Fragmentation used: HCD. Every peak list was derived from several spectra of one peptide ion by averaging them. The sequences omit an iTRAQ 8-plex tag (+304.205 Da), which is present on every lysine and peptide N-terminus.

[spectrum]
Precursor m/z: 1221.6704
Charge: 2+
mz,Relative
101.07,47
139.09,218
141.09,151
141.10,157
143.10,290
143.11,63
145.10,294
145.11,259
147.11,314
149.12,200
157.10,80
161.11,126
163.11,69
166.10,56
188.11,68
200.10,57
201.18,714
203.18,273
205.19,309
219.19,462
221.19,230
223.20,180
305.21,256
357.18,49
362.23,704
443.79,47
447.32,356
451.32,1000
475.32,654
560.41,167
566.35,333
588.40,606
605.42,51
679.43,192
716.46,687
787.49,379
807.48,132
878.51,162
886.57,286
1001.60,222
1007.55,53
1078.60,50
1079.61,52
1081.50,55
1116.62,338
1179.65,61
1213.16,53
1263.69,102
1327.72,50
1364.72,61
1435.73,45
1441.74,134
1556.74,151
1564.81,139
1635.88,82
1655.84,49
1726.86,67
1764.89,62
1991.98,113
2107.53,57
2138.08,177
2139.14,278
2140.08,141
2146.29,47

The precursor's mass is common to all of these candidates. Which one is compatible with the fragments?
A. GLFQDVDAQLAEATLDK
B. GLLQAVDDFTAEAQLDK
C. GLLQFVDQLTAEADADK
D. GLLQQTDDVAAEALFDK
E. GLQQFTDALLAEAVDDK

GLLQAVDDFTAEAQLDK, choice B. How many b and y ions does each candidate match? 7 for A, 26 for B, 8 for C, 8 for D and 7 for E.

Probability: 0.99
Peak labels: 101.07 is Imm-Q; 200.10 is int QA; 305.21 is whole tag; 357.18 is int QLD; 362.23 is b1; 447.32 is a2; 451.32 is y1; 475.32 is b2; 560.41 is a3; 566.35 is y2; 588.40 is b3; 679.43 is y3; 716.46 is b4; 787.49 is b5; 807.48 is y4; 878.51 is y5; 886.57 is b6; 1001.60 is b7; 1007.55 is y6; 1078.60 is y7; 1079.61 is y7+i; 1116.62 is b8; 1179.65 is y8; 1213.16 is precursor-NH3^2; 1263.69 is b9; 1364.72 is b10; 1435.73 is b11; 1441.74 is y10; 1556.74 is y11; 1564.81 is b12; 1635.88 is b13; 1655.84 is y12; 1726.86 is y13; 1991.98 is b16